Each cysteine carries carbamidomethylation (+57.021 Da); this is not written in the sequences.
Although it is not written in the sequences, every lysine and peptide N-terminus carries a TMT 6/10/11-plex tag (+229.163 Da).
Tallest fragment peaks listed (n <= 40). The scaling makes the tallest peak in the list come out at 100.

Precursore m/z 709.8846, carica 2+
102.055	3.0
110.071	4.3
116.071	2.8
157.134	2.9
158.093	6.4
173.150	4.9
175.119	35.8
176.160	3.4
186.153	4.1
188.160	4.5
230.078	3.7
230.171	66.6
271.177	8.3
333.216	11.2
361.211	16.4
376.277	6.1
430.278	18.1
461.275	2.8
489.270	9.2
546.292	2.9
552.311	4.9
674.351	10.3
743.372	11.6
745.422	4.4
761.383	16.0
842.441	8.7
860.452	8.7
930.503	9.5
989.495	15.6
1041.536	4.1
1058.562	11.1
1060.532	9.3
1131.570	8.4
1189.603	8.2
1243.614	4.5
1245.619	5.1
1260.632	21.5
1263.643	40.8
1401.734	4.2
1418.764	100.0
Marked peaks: imm E at 102.055; y1-NH3 at 158.093; y1 at 175.119; intact tag at 230.171; y2-NH3 at 271.177; a1 at 333.216; b1 at 361.211; y4 at 430.278; a2 at 461.275; b2 at 489.270; b3 at 546.292; b4 at 674.351; b5-H2O at 743.372; y7 at 745.422; b5 at 761.383; b6-H2O at 842.441; b6 at 860.452; y9 at 930.503; b7 at 989.495; y10-NH3 at 1041.536; y10 at 1058.562; b8 at 1060.532; b9 at 1131.570; precursor at 1418.764
Match: MQGQSVEAALR
How sure: 99%
Modified residues: only the fixed ones; Chemical formula: C56[13C]4H104N17[15N]O19S; Intensity explained: 76%; Backbone bonds with an ion: 10 of 10; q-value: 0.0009; From protein: NF-kappa-B essential modulator (IKBKG, Q9Y6K9); Location: 204-214; Taxon: Homo sapiens; Precursor neutral mass: 1417.755 Da; Order not fixed by the main ion series: none

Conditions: Material from Homo sapiens was analysed. The sample: strain: iPSC line with NKX2-1 GFP and SFTPC tdTomato reporters; material: iPSC-derived alveolar epithelial type 2 cells; genotype: doxycycline-inducible KRAS G12D in AAVS1; extract: whole proteome; tmt mix: doxycycline vs vehicle. Cleavage enzyme: trypsin. MS used: Q Exactive HF-X. Where isotope peaks gave a fragment's charge, it was converted to its singly charged m/z.